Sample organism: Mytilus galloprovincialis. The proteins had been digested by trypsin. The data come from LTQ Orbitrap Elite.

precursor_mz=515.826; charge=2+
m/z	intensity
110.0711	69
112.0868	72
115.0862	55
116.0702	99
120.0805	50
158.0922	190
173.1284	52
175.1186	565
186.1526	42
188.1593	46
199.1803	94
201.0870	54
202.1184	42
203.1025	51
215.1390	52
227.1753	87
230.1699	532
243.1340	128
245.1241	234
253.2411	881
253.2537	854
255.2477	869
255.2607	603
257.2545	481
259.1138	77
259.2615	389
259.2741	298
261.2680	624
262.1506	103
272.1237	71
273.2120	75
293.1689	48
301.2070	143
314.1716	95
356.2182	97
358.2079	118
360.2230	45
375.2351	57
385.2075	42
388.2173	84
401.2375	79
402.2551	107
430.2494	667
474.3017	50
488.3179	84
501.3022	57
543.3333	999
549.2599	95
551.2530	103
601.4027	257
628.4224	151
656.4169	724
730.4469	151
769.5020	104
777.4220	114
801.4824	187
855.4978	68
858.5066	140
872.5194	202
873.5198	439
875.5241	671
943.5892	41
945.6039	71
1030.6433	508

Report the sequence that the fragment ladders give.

Since the precursor at m/z 515.826 has charge 2+, its neutral mass is 1029.637 Da.

y ladder, starting at 19.018 for water plus a proton, read from the C-terminus:
y1 175.1186: +156.1008 = R
y2 262.1506: +87.0320 = S
y3 375.2351: +113.0845 = L/I
y4 488.3179: +113.0828 = L/I
y5 601.4027: +113.0848 = L/I
y6 730.4469: +129.0442 = E
From: last y ion; to: whole peptide (MH+); difference: 300.20 = A with the terminal +229.16

The b series is read from the N-terminus and starts from a proton (1.007):
b1 301.2070: +300.1997 = A with the terminal +229.16
b2 430.2494: +129.0424 = E
b3 543.3333: +113.0839 = L/I
b4 656.4169: +113.0836 = L/I
b5 769.5020: +113.0851 = L/I
Going from the last b ion to the whole peptide (MH+ minus water): 243.13 = a gap (could be R + S, in either order)

This spectrum was matched to [+229.1629]-AELLLSR, which has a computed mass of 1029.639 Da. The ladders do not distinguish L from I.

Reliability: 0.98
Annotated peaks:
543.3333	b3+
656.4169	b4+
430.2494	b2+
175.1186	y1+
230.1699	cleaved tag
1030.6433	prec+
601.4027	y5+
245.1241	y2-NH3+
158.0922	y1-NH3+
628.4224	a4+
730.4469	y6+
301.2070	b1+
358.2079	y3-NH3+
402.2551	a2+
769.5020	b5+
262.1506	y2+
356.2182	int ELL
488.3179	y4+
273.2120	a1+
112.0868	imm(R-NH3)
375.2351	y3+